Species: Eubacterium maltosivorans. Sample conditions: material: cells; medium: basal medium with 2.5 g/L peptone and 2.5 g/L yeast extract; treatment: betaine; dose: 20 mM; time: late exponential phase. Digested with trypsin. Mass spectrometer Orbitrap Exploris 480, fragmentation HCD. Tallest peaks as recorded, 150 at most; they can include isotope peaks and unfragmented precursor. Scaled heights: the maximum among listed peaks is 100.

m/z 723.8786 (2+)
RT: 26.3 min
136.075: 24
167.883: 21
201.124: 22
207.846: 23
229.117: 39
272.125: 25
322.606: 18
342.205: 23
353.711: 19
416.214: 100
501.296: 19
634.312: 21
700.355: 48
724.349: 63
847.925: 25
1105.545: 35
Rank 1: EVIYEIGGGIPN[+0.9840]GK, probability 0.75; other, probability 0.25
Observed mass: 1445.743 Da
Peaks accounted for:
ion	m/z
Y immonium	136.075
a2	201.124
b2	229.117
b3	342.205
y4	416.214
b5	634.312
y8	700.355
y11	1105.545